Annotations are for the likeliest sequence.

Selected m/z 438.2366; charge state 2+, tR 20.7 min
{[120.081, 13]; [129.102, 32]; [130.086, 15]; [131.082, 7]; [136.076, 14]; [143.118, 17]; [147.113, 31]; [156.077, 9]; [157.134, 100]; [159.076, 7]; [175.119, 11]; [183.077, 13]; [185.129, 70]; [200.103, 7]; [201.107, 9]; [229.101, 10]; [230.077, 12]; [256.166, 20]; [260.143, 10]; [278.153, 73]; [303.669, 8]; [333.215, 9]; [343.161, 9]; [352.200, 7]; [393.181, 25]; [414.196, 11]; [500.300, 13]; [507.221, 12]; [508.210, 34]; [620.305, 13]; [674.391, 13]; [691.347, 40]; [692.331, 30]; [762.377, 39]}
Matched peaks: 129.102 y_1-H2O, 130.086 y_1-NH3, 147.113 y_1, 157.134 a_2, 185.129 b_2, 230.077 int. ND, 256.166 b_3, 260.143 y_2-H2O, 278.153 y_2, 343.161 int. IND, 393.181 y_3, 414.196 int. AIND, 507.221 y_4, 620.305 y_5, 691.347 y_6, 762.377 y_7
Peptide call: IAAINDMK
Posterior probability: 99%
Formula: C37H66N10O12S
Error: +0.5 ppm
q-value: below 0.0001
Source protein: Mitochondrial pyruvate carrier 1 (Mpc1, P63030)
Location: 38-45
Organism: Mus musculus
Observed mass: 874.459 Da
Termini: one end was not made by the enzyme

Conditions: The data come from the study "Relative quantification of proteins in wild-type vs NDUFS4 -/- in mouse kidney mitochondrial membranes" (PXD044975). Sample source (organism): Mus musculus. Conditions of this sample: material: kidney mitochondrial membranes; genotype: wild type; health: healthy; time: age 4-5 weeks. The protein sample was treated with trypsin for digestion. Acquisition: HCD on Q Exactive HF.